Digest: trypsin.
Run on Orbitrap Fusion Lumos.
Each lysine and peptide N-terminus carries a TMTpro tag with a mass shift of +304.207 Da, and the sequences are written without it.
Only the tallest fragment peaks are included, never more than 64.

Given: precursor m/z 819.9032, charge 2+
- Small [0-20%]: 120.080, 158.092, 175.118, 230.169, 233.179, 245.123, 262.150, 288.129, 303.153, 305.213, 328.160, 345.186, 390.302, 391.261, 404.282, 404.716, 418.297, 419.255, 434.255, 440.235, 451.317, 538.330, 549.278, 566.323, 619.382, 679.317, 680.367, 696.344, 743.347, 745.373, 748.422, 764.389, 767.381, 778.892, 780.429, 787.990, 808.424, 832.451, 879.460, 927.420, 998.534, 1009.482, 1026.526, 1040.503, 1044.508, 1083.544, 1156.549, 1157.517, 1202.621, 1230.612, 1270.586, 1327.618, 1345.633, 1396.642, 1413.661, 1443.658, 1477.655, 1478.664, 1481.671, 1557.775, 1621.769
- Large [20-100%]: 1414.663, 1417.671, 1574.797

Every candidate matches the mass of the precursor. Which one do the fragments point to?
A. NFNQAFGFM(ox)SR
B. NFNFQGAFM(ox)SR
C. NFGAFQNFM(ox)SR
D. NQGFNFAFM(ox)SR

A: NFNQAFGFM(ox)SR.

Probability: 99%
Ion assignments: [(175.12, "y1 +R"), (262.15, "y2 +S"), (419.26, "b1 +N"), (566.32, "b2 +F"), (680.37, "b3 +N"), (808.42, "b4 +Q"), (879.46, "b5 +A"), (1026.53, "b6 +F"), (1083.54, "b7 +G"), (1230.61, "b8 +F"), (158.09, "y1-NH3"), (245.12, "y2-NH3"), (345.19, "y3-CH4SO"), (549.28, "y5-CH4SO"), (696.34, "y6-CH4SO"), (767.38, "y7-CH4SO"), (1009.48, "y9-CH4SO"), (1156.55, "y10-CH4SO"), (391.26, "a1"), (538.33, "a2"), (780.43, "a4"), (998.53, "a6"), (1202.62, "a8"), (120.08, "immonium F"), (305.21, "intact tag")]